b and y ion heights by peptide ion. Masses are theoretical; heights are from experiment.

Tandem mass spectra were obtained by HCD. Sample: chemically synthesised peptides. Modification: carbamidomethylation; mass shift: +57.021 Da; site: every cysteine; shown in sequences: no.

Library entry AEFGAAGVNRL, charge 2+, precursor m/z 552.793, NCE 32
<pre>
201.087; 569 = b2
288.203; 30 = y2
315.190; 20 = y6 2+
348.155; 50 = b3
350.709; 20 = y7 2+
402.246; 160 = y3
405.177; 70 = b4
452.754; 80 = y9 2+
476.214; 60 = b5
501.314; 120 = y4
547.251; 20 = b6
558.336; 899 = y5
629.373; 909 = y6
700.410; 380 = y7
757.432; 999 = y8
904.500; 569 = y9
</pre>

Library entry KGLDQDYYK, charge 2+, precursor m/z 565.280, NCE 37
<pre>
147.113; 999 = y1
186.124; 119 = b2
271.650; 34 = b5 2+
299.208; 169 = b3
310.176; 745 = y2
414.235; 288 = b4
473.239; 542 = y3
542.293; 136 = b5
588.266; 220 = y4
657.320; 830 = b6
716.325; 237 = y5
820.384; 322 = b7
831.352; 305 = y6
944.436; 152 = y7
983.447; 85 = b8
1001.457; 694 = y8
</pre>

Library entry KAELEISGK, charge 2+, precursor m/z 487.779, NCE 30
<pre>
147.113; 379 = y1
200.139; 494 = b2
204.134; 305 = y2
291.166; 326 = y3
329.182; 95 = b3
404.250; 315 = y4
533.293; 116 = y5
571.309; 126 = b5
646.377; 210 = y6
684.393; 116 = b6
771.425; 42 = b7
775.420; 526 = y7
828.446; 53 = b8
846.457; 999 = y8
</pre>

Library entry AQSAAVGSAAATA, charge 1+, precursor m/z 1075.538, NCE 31
<pre>
200.103; 160 = b2
262.140; 170 = y3
287.135; 490 = b3
333.177; 130 = y4
358.172; 509 = b4
429.209; 999 = b5
528.278; 709 = b6
548.267; 140 = y7
585.299; 350 = b7
647.336; 200 = y8
672.331; 440 = b8
743.368; 470 = b9
814.405; 300 = b10
</pre>

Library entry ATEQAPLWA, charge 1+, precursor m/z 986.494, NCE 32
<pre>
173.092; 50 = b2
276.134; 999 = y2
302.135; 40 = b3
389.218; 80 = y3
430.193; 240 = b4
486.271; 939 = y4
501.230; 290 = b5
557.308; 140 = y5
598.283; 90 = b6
711.367; 110 = b7
897.446; 60 = b8
</pre>

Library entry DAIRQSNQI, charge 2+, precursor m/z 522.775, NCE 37
<pre>
132.102; 270 = y1
187.071; 440 = b2
260.160; 60 = y2
292.661; 20 = b5 2+
300.155; 90 = b3
336.177; 30 = b6 2+
393.199; 40 = b7 2+
456.257; 400 = b4
584.315; 240 = b5
671.347; 390 = b6
745.395; 270 = y6
785.390; 999 = b7
858.479; 120 = y7
913.449; 260 = b8
</pre>